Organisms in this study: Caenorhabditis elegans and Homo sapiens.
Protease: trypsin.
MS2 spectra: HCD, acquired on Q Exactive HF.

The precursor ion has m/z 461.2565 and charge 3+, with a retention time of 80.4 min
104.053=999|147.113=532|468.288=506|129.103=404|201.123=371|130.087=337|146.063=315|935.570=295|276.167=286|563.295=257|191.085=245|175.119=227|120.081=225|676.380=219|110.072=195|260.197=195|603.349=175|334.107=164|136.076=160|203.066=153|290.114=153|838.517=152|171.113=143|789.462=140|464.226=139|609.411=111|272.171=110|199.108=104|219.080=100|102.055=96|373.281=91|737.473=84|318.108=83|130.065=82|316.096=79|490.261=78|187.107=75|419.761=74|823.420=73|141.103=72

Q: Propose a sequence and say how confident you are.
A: MSDIPTQHVLLK
Confidence in the match: very high

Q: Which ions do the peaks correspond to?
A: 104.053 Imm-M, 110.072 Imm-H, 129.103 y(1)-18, 130.087 y(1)-17, 147.113 y(1), 171.113 internal PT-28, 191.085 a(2), 199.108 internal PT, 203.066 internal SD, 219.080 b(2), 260.197 y(2), 316.096 b(3)-18, 334.107 b(3), 373.281 y(3), 419.761 y(7)^2, 464.226 internal PTQH, 468.288 y(8)^2, 563.295 internal PTQHV, 609.411 y(5), 676.380 internal PTQHVL, 737.473 y(6), 838.517 y(7), 935.570 y(8)

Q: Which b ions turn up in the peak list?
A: b2 and b3.

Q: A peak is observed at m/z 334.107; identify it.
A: m/z 334.107 corresponds to b(3), i.e. the first 3 residues (MSD), charge 1+.

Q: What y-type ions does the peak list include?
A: y1, y2, y3, y5, y6, y7 and y8.

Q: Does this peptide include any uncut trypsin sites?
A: None.